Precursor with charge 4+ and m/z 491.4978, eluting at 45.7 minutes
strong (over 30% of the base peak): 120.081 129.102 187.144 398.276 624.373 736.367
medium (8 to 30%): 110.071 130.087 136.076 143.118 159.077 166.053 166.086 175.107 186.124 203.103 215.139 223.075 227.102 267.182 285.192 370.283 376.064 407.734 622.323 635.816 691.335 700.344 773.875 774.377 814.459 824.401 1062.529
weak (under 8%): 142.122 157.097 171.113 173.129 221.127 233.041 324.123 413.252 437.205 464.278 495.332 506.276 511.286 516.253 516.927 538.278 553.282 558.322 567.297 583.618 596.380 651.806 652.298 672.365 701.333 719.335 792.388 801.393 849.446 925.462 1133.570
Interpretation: TITTFEHAHNMRVMKF (firm, 99%)
Chemical formula: C87H135N25O23S2; Mass error: +0.9 ppm; Matched intensity: 38%; Bonds covered: 9 of 15; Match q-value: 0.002; Source protein: Elongation factor 2 (EEF2, P13639); Location: 484-499; Stretches of unproven order: T1-I2, N10-K15
Peak identities: 110.071 (H immonium), 120.081 (F immonium), 166.086 (y1), 187.144 (a2), 215.139 (b2), 506.276 (y4-H2O), 516.253 (y12+++), 567.297 (y9++), 583.618 (y14+++), 635.816 (y10++), 691.335 (y11-H2O++), 700.344 (y11++), 773.875 (y12++), 774.377 (y12++ isotope), 824.401 (y13++), 925.462 (y7), 1062.529 (y8), 1133.570 (y9)
Likely also present: GKVIPELNGKLTGM[Oxidation] (3+, m/z 491.61): 166.053 (y1), 186.124 (b2), 223.075 (y2), 285.192 (b3), 324.123 (y3), 398.276 (b4), 437.205 (y4), 495.332 (b5), 622.323 (y6), 624.373 (b6), 736.367 (y7), 849.446 (y8)

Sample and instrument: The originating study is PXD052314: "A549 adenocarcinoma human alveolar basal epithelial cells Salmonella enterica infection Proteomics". The study covers Escherichia coli and Homo sapiens. Conditions of this sample: strain: A549; material: cells. Protease digestion: not performed. The mass spectrometer used was Orbitrap Exploris 480, with HCD as the fragmentation method.